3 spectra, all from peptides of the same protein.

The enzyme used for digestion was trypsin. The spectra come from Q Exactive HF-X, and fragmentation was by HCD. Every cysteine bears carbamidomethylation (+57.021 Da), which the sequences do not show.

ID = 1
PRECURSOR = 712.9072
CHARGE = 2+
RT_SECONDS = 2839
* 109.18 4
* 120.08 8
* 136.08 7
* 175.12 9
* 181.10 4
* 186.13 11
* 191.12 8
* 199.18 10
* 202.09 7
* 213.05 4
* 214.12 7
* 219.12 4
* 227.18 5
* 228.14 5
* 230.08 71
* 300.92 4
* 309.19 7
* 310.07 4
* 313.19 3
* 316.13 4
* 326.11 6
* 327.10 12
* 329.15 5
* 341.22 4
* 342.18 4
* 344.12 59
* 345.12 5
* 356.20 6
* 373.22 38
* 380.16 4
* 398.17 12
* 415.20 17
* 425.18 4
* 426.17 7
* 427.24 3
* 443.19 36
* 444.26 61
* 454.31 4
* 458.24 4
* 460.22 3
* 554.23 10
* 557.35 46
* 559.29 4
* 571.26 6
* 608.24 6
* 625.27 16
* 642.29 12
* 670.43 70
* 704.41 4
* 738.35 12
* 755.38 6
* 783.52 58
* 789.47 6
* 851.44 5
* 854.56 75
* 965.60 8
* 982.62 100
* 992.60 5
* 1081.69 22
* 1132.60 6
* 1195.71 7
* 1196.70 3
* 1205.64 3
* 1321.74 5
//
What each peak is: 175.12 y1 +R, 373.22 y3 +PT, 444.26 y4 +A, 557.35 y5 +I, 670.43 y6 +I, 783.52 y7 +I, 854.56 y8 +A, 982.62 y9 +Q, 1081.69 y10 +V, 230.08 b2 +ND, 344.12 b3 +N, 443.19 b4 +V, 571.26 b5 +Q, 642.29 b6 +A, 755.38 b7 +I, 356.20 y3-NH3, 427.24 y4-NH3, 965.60 y9-NH3, 213.05 b2-NH3, 326.11 b3-H2O, 327.10 b3-NH3, 425.18 b4-H2O, 426.17 b4-NH3, 554.23 b5-NH3, 625.27 b6-NH3, 738.35 b7-NH3, 851.44 b8-NH3, 202.09 a2, 316.13 a3, 415.20 a4, 186.13 internal NV-CO, 199.18 internal II-CO, 214.12 internal NV, 227.18 internal II, 228.14 internal VQ, 313.19 internal QAI, 329.15 internal DNV, 342.18 internal NVQ
Candidate: NDNVQAIIIAPTR - 0.99

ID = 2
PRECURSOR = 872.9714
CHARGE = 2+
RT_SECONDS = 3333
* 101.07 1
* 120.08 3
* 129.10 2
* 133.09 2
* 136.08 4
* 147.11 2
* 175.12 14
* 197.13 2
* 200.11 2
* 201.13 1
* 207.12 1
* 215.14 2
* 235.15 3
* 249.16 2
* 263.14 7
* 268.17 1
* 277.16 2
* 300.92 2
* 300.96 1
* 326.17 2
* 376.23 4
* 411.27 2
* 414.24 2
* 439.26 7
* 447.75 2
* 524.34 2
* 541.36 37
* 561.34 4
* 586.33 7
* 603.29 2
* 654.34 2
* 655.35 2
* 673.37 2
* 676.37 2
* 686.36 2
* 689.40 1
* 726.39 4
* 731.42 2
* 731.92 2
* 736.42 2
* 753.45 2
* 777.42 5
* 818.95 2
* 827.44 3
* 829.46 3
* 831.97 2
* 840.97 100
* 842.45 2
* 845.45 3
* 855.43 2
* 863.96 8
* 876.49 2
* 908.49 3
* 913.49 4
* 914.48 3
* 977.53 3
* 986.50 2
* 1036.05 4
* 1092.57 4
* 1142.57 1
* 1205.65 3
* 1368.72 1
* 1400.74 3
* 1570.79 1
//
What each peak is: 175.12 y1 +R, 541.36 y4 +PIR, 753.45 y6 +PD, 326.17 b3 +(-17.03)-QTL, 439.26 b4 +L, 586.33 b5 +F, 673.37 b6 +S, 845.45 b8 +AT, 524.34 y4-NH3, 736.42 y6-NH3, 1142.57 y10-NH3, 655.35 b6-H2O, 726.39 b7-H2O, 827.44 b8-H2O, 411.27 a4, 840.97 precursor-CH4SO++, 863.96 precursor-H2O++, 101.07 Imm-Q, 120.08 Imm-F
Candidate: (-17.03)-QTLLFSATM(+15.99)PDPIRR - 0.99

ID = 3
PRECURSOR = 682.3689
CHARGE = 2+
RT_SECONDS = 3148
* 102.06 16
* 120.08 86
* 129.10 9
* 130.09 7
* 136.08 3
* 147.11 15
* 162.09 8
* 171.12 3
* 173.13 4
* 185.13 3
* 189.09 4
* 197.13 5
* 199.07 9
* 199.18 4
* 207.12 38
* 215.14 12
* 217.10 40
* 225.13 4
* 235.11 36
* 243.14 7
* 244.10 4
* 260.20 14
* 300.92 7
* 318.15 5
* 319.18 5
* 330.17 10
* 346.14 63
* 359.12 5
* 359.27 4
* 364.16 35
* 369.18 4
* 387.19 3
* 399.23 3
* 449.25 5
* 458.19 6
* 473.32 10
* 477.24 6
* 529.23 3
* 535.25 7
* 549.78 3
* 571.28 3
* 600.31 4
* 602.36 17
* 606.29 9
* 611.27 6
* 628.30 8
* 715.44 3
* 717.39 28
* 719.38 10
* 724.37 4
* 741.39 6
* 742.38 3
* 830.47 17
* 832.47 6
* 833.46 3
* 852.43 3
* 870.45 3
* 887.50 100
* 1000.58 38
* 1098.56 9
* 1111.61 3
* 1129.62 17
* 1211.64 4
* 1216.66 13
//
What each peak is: 147.11 y1 +K, 260.20 y2 +L, 359.27 y3 +V, 473.32 y4 +N, 602.36 y5 +E, 717.39 y6 +D, 830.47 y7 +L, 887.50 y8 +G, 1000.58 y9 +L, 1129.62 y10 +E, 1216.66 y11 +S, 235.11 b2 +FS, 364.16 b3 +E, 477.24 b4 +L, 129.10 y1-H2O, 130.09 y1-NH3, 1111.61 y10-H2O, 217.10 b2-H2O, 346.14 b3-H2O, 207.12 a2, 449.25 a4, 171.12 internal LG, 215.14 internal EL-CO, 225.13 internal EL-H2O, 243.14 internal EL, 244.10 internal EN, 330.17 internal SEL, 359.12 internal DEN, 387.19 internal SELG, 399.23 internal LGLD, 458.19 internal DENV, 102.06 Imm-E, 120.08 Imm-F
Candidate: FSELGLDENVLK - 0.99

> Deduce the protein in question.
DEAD-box ATP-dependent RNA helicase CshA (cshA, A0A2X0QDV6, Brochothrix thermosphacta).

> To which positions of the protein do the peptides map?
FSELGLDENVLK (4-15), NDNVQAIIIAPTR (68-80), QTLLFSATMPDPIRR (177-191).

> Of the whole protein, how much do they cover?
8% of the protein: 40 of 516 residues.